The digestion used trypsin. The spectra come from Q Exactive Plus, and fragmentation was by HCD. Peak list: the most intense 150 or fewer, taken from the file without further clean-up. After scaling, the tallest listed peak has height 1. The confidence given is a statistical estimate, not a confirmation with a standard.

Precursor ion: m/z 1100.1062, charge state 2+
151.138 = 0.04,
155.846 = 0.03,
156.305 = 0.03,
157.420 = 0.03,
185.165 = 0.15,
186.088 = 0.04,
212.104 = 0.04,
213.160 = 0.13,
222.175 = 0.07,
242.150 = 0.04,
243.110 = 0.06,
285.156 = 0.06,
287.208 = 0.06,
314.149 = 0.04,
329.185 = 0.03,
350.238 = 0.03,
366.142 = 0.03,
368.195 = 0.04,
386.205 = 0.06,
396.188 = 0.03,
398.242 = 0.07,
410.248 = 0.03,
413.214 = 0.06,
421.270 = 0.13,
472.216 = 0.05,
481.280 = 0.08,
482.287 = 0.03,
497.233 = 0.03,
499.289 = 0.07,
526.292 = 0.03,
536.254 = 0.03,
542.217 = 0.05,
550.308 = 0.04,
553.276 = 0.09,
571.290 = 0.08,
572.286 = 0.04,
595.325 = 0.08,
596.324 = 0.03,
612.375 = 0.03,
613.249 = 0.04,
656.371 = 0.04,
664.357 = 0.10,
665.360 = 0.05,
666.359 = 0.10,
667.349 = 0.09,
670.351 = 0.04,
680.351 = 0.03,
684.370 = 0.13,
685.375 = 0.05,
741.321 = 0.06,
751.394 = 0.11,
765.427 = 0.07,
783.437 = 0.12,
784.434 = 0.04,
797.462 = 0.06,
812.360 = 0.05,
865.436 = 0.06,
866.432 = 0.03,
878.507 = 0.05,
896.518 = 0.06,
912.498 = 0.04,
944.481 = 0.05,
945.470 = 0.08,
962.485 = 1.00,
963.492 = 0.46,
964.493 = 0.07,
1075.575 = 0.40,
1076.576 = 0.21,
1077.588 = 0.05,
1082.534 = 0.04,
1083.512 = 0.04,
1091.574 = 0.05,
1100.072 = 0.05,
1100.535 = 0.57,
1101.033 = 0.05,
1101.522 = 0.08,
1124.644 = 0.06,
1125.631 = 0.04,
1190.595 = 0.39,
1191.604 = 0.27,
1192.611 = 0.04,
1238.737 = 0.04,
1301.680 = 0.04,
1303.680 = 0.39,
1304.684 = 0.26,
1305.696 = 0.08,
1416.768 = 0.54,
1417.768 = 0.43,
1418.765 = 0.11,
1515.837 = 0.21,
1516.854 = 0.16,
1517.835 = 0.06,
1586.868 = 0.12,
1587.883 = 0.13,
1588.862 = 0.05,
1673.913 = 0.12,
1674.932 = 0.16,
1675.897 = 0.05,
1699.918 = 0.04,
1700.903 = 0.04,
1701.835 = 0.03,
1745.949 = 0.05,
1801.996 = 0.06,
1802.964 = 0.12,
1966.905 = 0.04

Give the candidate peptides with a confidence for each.
LVGQGASAVLLDLPNSGGEAQAK[Label:2H(4)]
Confidence in the match: near certain

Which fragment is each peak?
151.138 → y1
185.165 → a2
186.088 → int(GQ)
212.104 → int(PN)
213.160 → b2
222.175 → y2
243.110 → int(GQG)
285.156 → int(VGQ)
314.149 → int(GQGA)
329.185 → int(ASAV)
350.238 → y3
398.242 → b4
421.270 → y4
526.292 → b6
550.308 → y5
595.325 → b7-H2O
596.324 → b7-H2O isotope
656.371 → a8
664.357 → y7
665.360 → y7 isotope
666.359 → b8-H2O
667.349 → b8-NH3
684.370 → b8
685.375 → b8 isotope
751.394 → y8
765.427 → b9-H2O
783.437 → b9
784.434 → b9 isotope
865.436 → y9
866.432 → y9 isotope
878.507 → b10-H2O
896.518 → b10
944.481 → y10-H2O
945.470 → y10-NH3
962.485 → y10
963.492 → y10 isotope
964.493 → y10 2nd isotope
1075.575 → y11
1076.576 → y11 isotope
1077.588 → y11 2nd isotope
1091.574 → prec-NH3++
1124.644 → b12
1190.595 → y12
1191.604 → y12 isotope
1192.611 → y12 2nd isotope
1303.680 → y13
1304.684 → y13 isotope
1305.696 → y13 2nd isotope
1416.768 → y14
1417.768 → y14 isotope
1418.765 → y14 2nd isotope
1515.837 → y15
1517.835 → b16-H2O
1586.868 → y16
1587.883 → y16 isotope
1673.913 → y17

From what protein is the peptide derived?
3-hydroxyacyl-CoA dehydrogenase type-2 (HSD17B10, Q99714), residues 30 to 52.

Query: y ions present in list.
y1, y2, y3, y4, y5, y7, y8, y9, y10, y11, y12, y13, y14, y15, y16 and y17.

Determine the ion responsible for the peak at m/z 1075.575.
Assignment for m/z 1075.575: y11, i.e. the last 11 residues (LPNSGGEAQAK), charge 1+.